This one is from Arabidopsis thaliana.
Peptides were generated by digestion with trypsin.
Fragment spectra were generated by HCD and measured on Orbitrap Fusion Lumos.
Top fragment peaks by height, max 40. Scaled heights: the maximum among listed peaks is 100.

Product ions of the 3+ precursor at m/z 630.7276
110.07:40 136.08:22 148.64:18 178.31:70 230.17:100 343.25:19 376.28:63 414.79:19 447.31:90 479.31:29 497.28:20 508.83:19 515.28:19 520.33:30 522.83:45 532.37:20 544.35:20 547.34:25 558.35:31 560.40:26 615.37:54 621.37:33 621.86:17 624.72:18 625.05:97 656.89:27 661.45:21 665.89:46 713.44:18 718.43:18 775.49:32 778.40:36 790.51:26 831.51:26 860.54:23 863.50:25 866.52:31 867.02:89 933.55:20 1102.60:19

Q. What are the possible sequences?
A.
1) (+229.16)-K(+229.16)IQESANTIAK(+229.16) | very strong

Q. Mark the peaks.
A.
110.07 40 ?
136.08 22 ?
148.64 18 ?
178.31 70 ?
230.17 100 whole tag
343.25 19 ?
376.28 63 y1
414.79 19 b3++
447.31 90 y2
479.31 29 b4++
497.28 20 ?
508.83 19 ?
515.28 19 ?
520.33 30 ?
522.83 45 b5++
532.37 20 ?
544.35 20 ?
547.34 25 ?
558.35 31 b6++
560.40 26 y3
615.37 54 b7++
621.37 33 ?
621.86 17 ?
624.72 18 parent-H2O+++
625.05 97 parent-NH3+++
656.89 27 b8-H2O++
661.45 21 y4
665.89 46 b8++
713.44 18 ?
718.43 18 ?
775.49 32 y5
778.40 36 ?
790.51 26 ?
831.51 26 ?
860.54 23 ?
863.50 25 ?
866.52 31 ?
867.02 89 ?
933.55 20 y7
1102.60 19 ?